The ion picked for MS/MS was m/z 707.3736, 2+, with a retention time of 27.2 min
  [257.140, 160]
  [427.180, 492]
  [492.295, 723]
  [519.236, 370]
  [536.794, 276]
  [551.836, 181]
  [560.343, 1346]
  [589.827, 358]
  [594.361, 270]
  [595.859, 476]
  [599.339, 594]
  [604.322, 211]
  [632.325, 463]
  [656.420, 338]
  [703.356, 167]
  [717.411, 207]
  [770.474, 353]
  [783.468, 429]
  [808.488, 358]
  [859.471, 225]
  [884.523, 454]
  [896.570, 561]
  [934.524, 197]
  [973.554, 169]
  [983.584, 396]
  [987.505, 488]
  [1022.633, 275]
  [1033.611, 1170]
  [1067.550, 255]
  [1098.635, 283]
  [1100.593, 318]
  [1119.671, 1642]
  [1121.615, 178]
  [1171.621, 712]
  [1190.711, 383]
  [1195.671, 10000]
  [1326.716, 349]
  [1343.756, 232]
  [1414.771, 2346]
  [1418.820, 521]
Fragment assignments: 1195.671 -> y11, 492.295 -> y9++, 884.523 -> y8, 983.584 -> y9, 589.827 -> y11-NH3++, 1326.716 -> y12, 656.420 -> y6, 1098.635 -> y10
Interpretation: SMPDVDLNLKGPK, firm
PTMs: none; Molecular formula: C61H104N16O20S; Theoretical neutral mass: 1412.7334 Da; Mass error: -0.5 ppm; Matched intensity: 45%; Bonds covered: 6 of 12; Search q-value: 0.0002; Taxon: Homo sapiens; Termini: one end was not made by the enzyme; Stretches of unproven order: D6-L7, N8-K13

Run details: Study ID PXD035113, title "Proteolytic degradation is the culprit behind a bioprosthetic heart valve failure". Species of origin: Homo sapiens. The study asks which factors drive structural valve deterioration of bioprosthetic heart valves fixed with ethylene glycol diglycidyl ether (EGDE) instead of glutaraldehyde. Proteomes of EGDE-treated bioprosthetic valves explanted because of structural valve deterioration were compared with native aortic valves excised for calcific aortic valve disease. Proteolysis was carried out with trypsin. Mass spectrometer used: maXis.